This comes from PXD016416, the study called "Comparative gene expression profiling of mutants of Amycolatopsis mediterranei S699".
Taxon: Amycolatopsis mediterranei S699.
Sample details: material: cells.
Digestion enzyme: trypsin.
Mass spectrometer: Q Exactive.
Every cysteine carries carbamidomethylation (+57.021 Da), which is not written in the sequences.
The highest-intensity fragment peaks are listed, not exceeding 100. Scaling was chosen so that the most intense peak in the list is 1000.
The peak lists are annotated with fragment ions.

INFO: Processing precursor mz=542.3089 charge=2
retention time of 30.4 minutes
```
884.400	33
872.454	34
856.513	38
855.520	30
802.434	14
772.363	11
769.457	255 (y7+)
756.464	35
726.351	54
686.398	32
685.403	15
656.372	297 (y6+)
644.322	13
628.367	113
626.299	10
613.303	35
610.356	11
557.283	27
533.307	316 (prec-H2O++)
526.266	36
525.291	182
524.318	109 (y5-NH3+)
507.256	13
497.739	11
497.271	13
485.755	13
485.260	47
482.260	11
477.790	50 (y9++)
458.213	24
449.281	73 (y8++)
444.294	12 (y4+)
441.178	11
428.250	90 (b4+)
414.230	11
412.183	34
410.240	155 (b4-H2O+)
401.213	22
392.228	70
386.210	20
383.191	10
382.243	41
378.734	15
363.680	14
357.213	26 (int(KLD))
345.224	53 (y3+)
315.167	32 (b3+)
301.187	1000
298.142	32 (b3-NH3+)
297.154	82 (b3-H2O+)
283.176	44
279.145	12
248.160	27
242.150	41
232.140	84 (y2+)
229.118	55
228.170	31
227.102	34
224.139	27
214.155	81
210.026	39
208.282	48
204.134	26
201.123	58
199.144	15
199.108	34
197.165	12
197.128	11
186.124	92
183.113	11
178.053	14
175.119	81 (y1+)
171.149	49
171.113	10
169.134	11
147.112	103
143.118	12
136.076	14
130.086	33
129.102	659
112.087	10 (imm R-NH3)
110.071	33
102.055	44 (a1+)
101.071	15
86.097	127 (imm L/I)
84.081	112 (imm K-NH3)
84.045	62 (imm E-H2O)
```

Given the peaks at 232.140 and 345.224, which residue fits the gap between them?
The two peaks differ by 113.084; this matches leucine or isoleucine (L/I), residue mass 113.084.

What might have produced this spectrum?
EGKLDPVIGR
Probability: 0.90

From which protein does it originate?
ATP-dependent Clp protease ATP-binding subunit ClpC (RAM_44790, A0A9R0P745), residues 161 to 170.

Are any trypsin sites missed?
1; cleavage was missed after K3.

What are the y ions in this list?
y1, y2, y3, y4, y6, y7, y8 and y9.